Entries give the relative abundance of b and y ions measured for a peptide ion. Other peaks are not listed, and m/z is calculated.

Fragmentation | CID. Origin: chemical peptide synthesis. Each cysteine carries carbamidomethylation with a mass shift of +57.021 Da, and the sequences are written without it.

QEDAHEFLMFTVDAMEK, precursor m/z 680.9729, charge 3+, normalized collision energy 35
258.108 66 b(2)
276.155 62 y(2)
291.119 17 b(5)++
297.134 7 y(5)++
346.668 77 y(6)++
373.135 79 b(3)
397.192 273 y(7)++
407.196 109 y(3)
444.173 39 b(4)
470.726 345 y(8)++
478.233 266 y(4)
485.717 313 b(8)++
536.246 214 y(9)++
551.237 558 b(9)++
581.231 73 b(5)
592.788 95 y(10)++
593.260 596 y(5)
624.771 535 b(10)++
666.322 846 y(11)++
692.328 682 y(6)
710.274 82 b(6)
724.829 105 b(12)++
730.844 171 y(12)++
782.343 228 b(13)++
793.376 999 y(7)
817.861 147 b(14)++
857.342 114 b(7)
892.405 117 y(15)++
940.444 851 y(8)
947.903 205 b(16)++
956.926 78 y(16)++
970.427 208 b(8)
1071.485 291 y(9)
1101.467 207 b(9)
1184.569 67 y(10)
1248.535 35 b(10)
1331.637 14 y(11)

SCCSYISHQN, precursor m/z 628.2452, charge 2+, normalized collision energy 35
248.070 254 b(2)
261.119 68 y(2)
381.182 22 y(6)++
398.178 210 y(3)
408.101 142 b(3)
485.210 999 y(4)
495.133 76 b(4)
498.189 21 b(8)++
504.714 106 y(8)++
562.218 257 b(9)++
584.729 132 y(9)++
598.294 764 y(5)
658.196 187 b(5)
761.358 344 y(6)
771.280 423 b(6)
848.390 562 y(7)
858.312 118 b(7)
995.371 121 b(8)
1008.420 971 y(8)
1123.430 79 b(9)
1168.451 1 y(9)

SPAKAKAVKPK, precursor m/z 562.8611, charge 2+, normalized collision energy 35
185.092 62 b(2)
228.134 30 b(5)++
244.166 601 y(2)
256.129 159 b(3)
371.253 27 y(7)++
372.261 240 y(3)
384.224 234 b(4)
435.300 318 y(8)++
441.282 382 b(9)++
455.261 268 b(5)
470.819 511 y(9)++
471.329 511 y(4)
489.808 365 b(10)++
519.345 237 y(10)++
542.366 408 y(5)
583.356 215 b(6)
654.393 155 b(7)
670.461 466 y(6)
741.498 689 y(7)
753.462 899 b(8)
869.593 322 y(8)
881.557 999 b(9)
940.630 109 y(9)
978.609 14 b(10)

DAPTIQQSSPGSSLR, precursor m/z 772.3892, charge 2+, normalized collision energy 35
284.124 3 b(3)
288.203 8 y(2)
352.190 1 y(7)++
375.235 20 y(3)
385.172 11 b(4)
395.706 1 y(8)++
459.736 1 y(9)++
462.267 18 y(4)
498.256 37 b(5)
519.289 14 y(5)
523.765 5 y(10)++
580.307 8 y(11)++
616.341 353 y(6)
626.314 35 b(6)
679.357 999 y(13)++
703.373 138 y(7)
714.876 38 y(14)++
754.373 170 b(7)
790.405 139 y(8)
841.405 62 b(8)
918.464 127 y(9)
928.437 160 b(9)
1025.490 5 b(10)
1046.522 297 y(10)
1082.511 6 b(11)
1159.607 29 y(11)
1169.543 16 b(12)
1256.575 7 b(13)
1260.654 9 y(12)
1357.707 5 y(13)
1369.659 14 b(14)

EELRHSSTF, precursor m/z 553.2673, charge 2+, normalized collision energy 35
166.086 57 y(1)
259.092 86 b(2)
267.134 369 y(2)
333.172 55 b(5)++
354.166 117 y(3)
367.683 195 y(6)++
372.177 10 b(3)
376.688 126 b(6)++
420.204 218 b(7)++
424.225 436 y(7)++
441.198 49 y(4)
470.728 999 b(8)++
488.746 190 y(8)++
528.278 238 b(4)
578.257 169 y(5)
665.337 347 b(5)
734.358 340 y(6)
752.369 271 b(6)
839.401 317 b(7)
847.442 201 y(7)
940.448 52 b(8)
976.485 4 y(8)

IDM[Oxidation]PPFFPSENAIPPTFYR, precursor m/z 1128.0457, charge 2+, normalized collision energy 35
338.182 2 y(2)
376.154 1 b(3)
473.206 2 b(4)
485.251 8 y(3)
570.259 2 b(5)
586.298 3 y(4)
604.309 2 y(10)++
647.825 1 y(11)++
683.351 14 y(5)
696.351 1 y(12)++
717.328 15 b(6)
780.404 999 y(6)
843.420 1 y(14)++
864.396 59 b(7)
893.488 23 y(7)
961.449 3 b(8)
964.525 10 y(8)
1013.990 14 y(17)++
1048.481 6 b(9)
1071.504 5 y(18)++
1078.568 15 y(9)
1177.523 10 b(10)
1207.611 4 y(10)
1291.566 5 b(11)
1294.643 7 y(11)
1362.604 18 b(12)
1391.695 123 y(12)
1475.688 384 b(13)
1538.764 25 y(13)
1572.740 6 b(14)
1669.793 1 b(15)
1685.832 1 y(14)
1770.841 3 b(16)
1782.885 5 y(15)
1879.938 8 y(16)
1917.909 2 b(17)

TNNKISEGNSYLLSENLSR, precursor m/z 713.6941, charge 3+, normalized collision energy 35
216.098 9 b(2)
245.143 4 y(4)++
262.151 96 y(2)
286.164 33 b(5)++
330.141 16 b(3)
353.180 11 y(6)++
375.235 46 y(3)
394.201 4 b(7)++
458.236 75 b(4)
466.264 66 y(8)++
479.733 25 b(9)++
489.278 173 y(4)
523.249 102 b(10)++
547.796 74 y(9)++
571.320 98 b(5)
591.312 148 y(10)++
604.781 169 b(11)++
618.321 262 y(5)
648.333 87 y(11)++
658.352 82 b(6)
661.323 249 b(12)++
676.844 117 y(12)++
705.353 999 y(6)
741.365 30 y(13)++
761.381 188 b(14)++
784.881 46 y(14)++
787.394 46 b(7)
818.437 561 y(7)
825.902 161 b(15)++
841.423 38 y(15)++
844.416 20 b(8)
882.924 56 b(16)++
905.471 148 y(16)++
931.521 381 y(8)
939.466 322 b(17)++
958.459 69 b(9)
982.982 101 b(18)++
1019.514 61 y(18)++
1045.491 39 b(10)
1094.584 66 y(9)
1181.616 9 y(10)
1208.554 26 b(11)
1321.638 23 b(12)
1521.754 1 b(14)

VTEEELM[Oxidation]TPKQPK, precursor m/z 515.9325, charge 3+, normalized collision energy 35
201.123 73 b(2)
244.166 2 y(2)
299.190 1 y(5)++
330.166 6 b(3)
349.713 11 y(6)++
372.224 1 y(3)
423.231 25 y(7)++
459.209 12 b(4)
479.773 52 y(8)++
544.294 62 y(9)++
588.251 11 b(5)
597.372 4 y(5)
608.816 204 y(10)++
651.816 5 b(11)++
673.337 999 y(11)++
700.342 1 b(12)++
701.335 5 b(6)
723.861 348 y(12)++
845.455 1 y(7)
848.371 2 b(7)
949.418 1 b(8)
958.539 1 y(8)

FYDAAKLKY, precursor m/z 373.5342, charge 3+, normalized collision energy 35
155.592 1 y(2)++
182.081 42 y(1)
212.134 2 y(3)++
276.181 8 y(4)++
310.176 8 y(2)
311.139 49 b(2)
347.218 125 y(6)++
348.671 1 b(6)++
404.732 419 y(7)++
405.213 105 b(7)++
423.260 25 y(3)
426.166 35 b(3)
469.261 10 b(8)++
486.263 999 y(8)++
497.203 6 b(4)
551.355 18 y(4)
568.240 3 b(5)
622.392 18 y(5)
693.429 24 y(6)
696.335 1 b(6)
808.456 9 y(7)
809.419 7 b(7)

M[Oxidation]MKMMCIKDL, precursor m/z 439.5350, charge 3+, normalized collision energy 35
132.102 643 y(1)
188.116 21 y(3)++
204.093 29 b(3)++
247.129 116 y(2)
269.613 69 b(4)++
279.083 196 b(2)
324.673 387 y(5)++
335.133 86 b(5)++
375.224 497 y(3)
390.193 322 y(6)++
407.178 145 b(3)
415.148 669 b(6)++
455.713 147 y(7)++
471.691 47 b(7)++
488.308 993 y(4)
519.761 805 y(8)++
538.219 355 b(4)
585.281 659 y(9)++
593.251 999 b(9)++
648.339 651 y(5)
669.259 169 b(5)
779.379 77 y(6)
829.290 71 b(6)
910.419 18 y(7)
942.374 43 b(7)

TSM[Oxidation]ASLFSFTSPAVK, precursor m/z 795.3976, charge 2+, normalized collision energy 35
246.181 16 y(2)
317.218 15 y(3)
336.122 17 b(3)
375.213 3 y(7)++
407.159 49 b(4)
414.271 498 y(4)
492.263 5 y(9)++
494.192 66 b(5)
501.303 383 y(5)
602.351 354 y(6)
607.276 165 b(6)
701.358 235 y(13)++
749.419 298 y(7)
754.344 240 b(7)
836.451 711 y(8)
841.376 82 b(8)
983.520 999 y(9)
988.444 82 b(9)
1089.492 195 b(10)
1096.604 273 y(10)
1176.524 198 b(11)
1183.636 223 y(11)
1254.673 125 y(12)
1273.577 3 b(12)
1344.614 22 b(13)
1401.708 1 y(13)
1443.682 129 b(14)
1488.740 2 y(14)

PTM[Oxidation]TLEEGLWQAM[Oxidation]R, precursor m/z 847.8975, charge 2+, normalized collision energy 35
322.154 72 y(2)
346.143 84 b(3)
393.191 293 y(3)
439.221 37 y(7)++
447.191 88 b(4)
521.250 451 y(4)
560.275 183 b(5)
568.264 8 y(9)++
624.806 12 y(10)++
675.330 26 y(11)++
689.317 233 b(6)
707.329 939 y(5)
748.847 92 y(12)++
818.360 328 b(7)
820.413 226 y(6)
875.382 87 b(8)
877.435 830 y(7)
988.466 414 b(9)
1006.477 624 y(8)
1135.520 999 y(9)
1174.545 269 b(10)
1248.604 148 y(10)
1302.604 195 b(11)
1349.652 207 y(11)
1373.641 100 b(12)
1496.687 49 y(12)
1520.676 75 b(13)
1597.735 7 y(13)